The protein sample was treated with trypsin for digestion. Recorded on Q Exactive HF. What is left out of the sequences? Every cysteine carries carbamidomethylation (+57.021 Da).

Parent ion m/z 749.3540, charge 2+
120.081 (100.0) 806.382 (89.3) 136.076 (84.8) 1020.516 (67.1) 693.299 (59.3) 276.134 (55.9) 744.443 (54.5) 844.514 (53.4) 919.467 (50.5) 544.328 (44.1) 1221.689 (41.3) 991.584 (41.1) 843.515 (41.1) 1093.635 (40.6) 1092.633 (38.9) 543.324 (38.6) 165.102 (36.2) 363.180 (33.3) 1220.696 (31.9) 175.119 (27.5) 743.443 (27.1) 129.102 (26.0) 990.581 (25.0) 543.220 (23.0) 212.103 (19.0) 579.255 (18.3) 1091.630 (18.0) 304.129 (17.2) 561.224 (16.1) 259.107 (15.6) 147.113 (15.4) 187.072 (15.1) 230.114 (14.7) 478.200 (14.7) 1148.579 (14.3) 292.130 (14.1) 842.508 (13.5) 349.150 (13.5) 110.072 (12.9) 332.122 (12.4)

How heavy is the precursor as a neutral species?
Taking the proton mass 1.00728 off the m/z and then multiplying by 2 gives 1496.693 Da.

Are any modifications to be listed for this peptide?
None.

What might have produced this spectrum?
EGYQTLLNTDMGR
Conf.: 99%

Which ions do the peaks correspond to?
y1: 175.119
y3: 363.180
y5: 579.255
y6: 693.299
y7: 806.382
y10: 1148.579
b2: 187.072
b4: 478.200
b8: 919.467
b9: 1020.516
b3-H2O: 332.122
b5-H2O: 561.224
internal GYQ: 349.150
imm. Y: 136.076

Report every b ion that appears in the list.
b2, b4, b8 and b9.

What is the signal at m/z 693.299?
Peak m/z 693.299 -> y6: the last 6 residues (NTDMGR), charge 1+.